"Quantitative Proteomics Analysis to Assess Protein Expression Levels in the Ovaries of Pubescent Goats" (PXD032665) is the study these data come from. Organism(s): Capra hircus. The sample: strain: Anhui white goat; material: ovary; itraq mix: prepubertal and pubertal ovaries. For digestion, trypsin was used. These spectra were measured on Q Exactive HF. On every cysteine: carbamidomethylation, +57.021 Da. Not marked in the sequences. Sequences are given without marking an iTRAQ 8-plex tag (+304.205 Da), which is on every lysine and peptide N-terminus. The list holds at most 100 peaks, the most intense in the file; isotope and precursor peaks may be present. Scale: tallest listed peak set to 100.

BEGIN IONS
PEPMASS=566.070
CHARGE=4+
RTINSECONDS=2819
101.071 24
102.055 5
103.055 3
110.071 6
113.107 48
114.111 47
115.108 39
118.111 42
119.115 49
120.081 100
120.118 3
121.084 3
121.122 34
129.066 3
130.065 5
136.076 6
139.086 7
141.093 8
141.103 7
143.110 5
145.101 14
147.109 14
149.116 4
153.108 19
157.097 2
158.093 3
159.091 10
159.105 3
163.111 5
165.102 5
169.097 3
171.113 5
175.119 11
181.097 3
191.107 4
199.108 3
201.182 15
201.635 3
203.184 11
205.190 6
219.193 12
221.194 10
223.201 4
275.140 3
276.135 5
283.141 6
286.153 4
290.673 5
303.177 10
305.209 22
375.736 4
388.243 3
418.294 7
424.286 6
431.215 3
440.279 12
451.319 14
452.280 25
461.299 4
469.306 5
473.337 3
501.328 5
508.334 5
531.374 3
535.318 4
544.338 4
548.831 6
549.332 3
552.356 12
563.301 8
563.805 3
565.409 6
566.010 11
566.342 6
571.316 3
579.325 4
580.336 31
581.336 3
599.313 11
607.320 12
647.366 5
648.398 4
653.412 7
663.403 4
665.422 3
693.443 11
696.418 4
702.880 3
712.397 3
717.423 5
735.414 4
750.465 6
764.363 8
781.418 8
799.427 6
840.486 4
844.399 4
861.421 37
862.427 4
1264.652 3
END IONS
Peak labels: y1 +R at 175.12, y2 +Q at 303.18, y6 at 764.36, y7 +P at 861.42, y7(2+) at 431.22, y8(2+) +K at 647.37, b1 +F at 452.28, b2 +Q at 580.34, b4 +LF at 840.49, y1-NH3 at 158.09, y2-NH3 at 286.15, y7-NH3 at 844.40, y9-NH3(2+) at 702.88, a1 at 424.29, a3 at 665.42, internal PAN at 283.14, immonium Q at 101.07, immonium E at 102.06, reporter ion at 113.11, reporter ion at 114.11, reporter ion at 115.11, reporter ion at 118.11, reporter ion at 119.12, reporter ion at 120.12, reporter ion at 121.12, b2 isotope at 581.34, y7 isotope at 862.43
Possible sequences:
* FQLFQKPANFEQR	99%
Molecular formula: C91[13C]14H161N27[15N]2O26
Calculated monoisotopic mass: 2260.2578 Da
Backbone bonds with an ion: 8 of 12
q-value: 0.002
Observed mass: 2260.251 Da
Stretches of unproven order: L3-F4, A8-E11
Likely interfering peptide: M(ox)FLSFPTTK (3+), giving y1 at 451.32, b2 at 599.31, y3 at 653.41, b3 at 712.40, y4 at 750.47, b4 at 799.43